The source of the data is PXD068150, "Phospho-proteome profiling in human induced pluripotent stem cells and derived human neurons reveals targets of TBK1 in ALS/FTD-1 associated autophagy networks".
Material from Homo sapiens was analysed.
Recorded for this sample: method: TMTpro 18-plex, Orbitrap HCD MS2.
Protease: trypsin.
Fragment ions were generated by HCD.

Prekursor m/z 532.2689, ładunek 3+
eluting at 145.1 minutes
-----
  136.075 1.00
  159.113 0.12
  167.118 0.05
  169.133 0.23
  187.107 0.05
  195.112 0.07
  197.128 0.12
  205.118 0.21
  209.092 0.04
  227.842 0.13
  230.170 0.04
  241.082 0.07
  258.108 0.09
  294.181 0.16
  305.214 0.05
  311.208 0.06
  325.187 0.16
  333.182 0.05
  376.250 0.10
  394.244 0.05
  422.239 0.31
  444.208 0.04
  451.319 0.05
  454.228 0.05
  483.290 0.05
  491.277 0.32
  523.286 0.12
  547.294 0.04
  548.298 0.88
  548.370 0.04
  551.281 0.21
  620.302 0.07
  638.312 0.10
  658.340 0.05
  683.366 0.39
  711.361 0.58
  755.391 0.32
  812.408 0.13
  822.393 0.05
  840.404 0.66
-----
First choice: [TMTpro]-ADGYEPPVQESV [very strong, 99%]
Molecular formula: C64[13C]7H108N14[15N]2O25
Calculated mass: 1593.7847 Da
Error: +0.1 ppm
Protein: Small ribosomal subunit protein eS1 (RPS3A, P61247)
Residues: 253-264
Organism: Homo sapiens
Precursor neutral mass: 1593.785 Da
Residues whose order the peaks leave open: P7-E10, S11-V12
Marked peaks:
Imm-Y 136.075
internal PP-CO 167.118
internal PV-CO 169.133
y2-H2O 187.107
internal PP 195.112
internal PV 197.128
y2 205.118
internal QE 258.108
internal PPV 294.181
intact tag 305.214
internal PVQ 325.187
b1 376.250
internal PPVQ 422.239
y4-H2O 444.208
internal PVQE 454.228
b2 491.277
b3 548.298
internal PPVQE 551.281
internal PPVQES 638.312
y6 658.340
a4 683.366
b4 711.361
y7 755.391
a5 812.408
b5-H2O 822.393
b5 840.404